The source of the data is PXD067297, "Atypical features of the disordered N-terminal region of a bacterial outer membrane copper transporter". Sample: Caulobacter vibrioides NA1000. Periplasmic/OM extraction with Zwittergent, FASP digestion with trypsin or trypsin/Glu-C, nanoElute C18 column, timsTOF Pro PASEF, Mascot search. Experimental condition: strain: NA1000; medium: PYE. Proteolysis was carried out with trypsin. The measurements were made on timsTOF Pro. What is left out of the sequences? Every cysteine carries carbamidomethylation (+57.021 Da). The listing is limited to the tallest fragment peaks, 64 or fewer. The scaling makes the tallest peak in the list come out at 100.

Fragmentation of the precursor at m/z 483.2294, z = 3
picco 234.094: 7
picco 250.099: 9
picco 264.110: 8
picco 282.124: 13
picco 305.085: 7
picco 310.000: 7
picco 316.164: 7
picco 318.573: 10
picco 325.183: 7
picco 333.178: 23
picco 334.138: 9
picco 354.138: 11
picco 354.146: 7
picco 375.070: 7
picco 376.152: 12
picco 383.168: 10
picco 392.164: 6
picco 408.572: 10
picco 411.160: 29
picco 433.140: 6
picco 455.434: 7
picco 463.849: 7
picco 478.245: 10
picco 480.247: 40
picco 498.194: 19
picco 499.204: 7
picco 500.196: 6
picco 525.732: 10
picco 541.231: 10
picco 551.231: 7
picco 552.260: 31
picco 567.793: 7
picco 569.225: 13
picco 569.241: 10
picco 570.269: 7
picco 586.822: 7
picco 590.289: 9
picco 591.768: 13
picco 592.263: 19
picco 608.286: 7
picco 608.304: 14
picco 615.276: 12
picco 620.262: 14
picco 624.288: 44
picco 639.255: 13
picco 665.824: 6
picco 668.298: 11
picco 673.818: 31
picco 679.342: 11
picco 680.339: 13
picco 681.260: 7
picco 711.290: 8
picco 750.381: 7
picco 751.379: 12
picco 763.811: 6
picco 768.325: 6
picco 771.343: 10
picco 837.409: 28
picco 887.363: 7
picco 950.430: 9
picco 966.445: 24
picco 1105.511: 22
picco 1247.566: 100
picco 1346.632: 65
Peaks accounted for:
| m/z | ion |
|---|---|
| 333.18 | y3 |
| 480.25 | y4 |
| 608.30 | y5 |
| 679.34 | y6 |
| 750.38 | y7 |
| 837.41 | y8 |
| 966.45 | y9 |
| 552.26 | y10^2 |
| 1247.57 | y12 |
| 624.29 | y12^2 |
| 1346.63 | y13 |
| 673.82 | y13^2 |
| 590.29 | y5-H2O |
| 615.28 | y12-H2O^2 |
| 950.43 | b10-H2O |
| 334.14 | int FDA |
| 411.16 | int GSHE |
Possible sequences:
1. TVGSHESAAQFDAK (prob. 99%)
PTMs: none | Calculated monoisotopic mass: 1446.6739 Da | Precursor mass error: -5.2 ppm | Bonds covered: 10 of 13 | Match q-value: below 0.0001 | Organism: Caulobacter vibrioides | Neutral mass: 1446.666 Da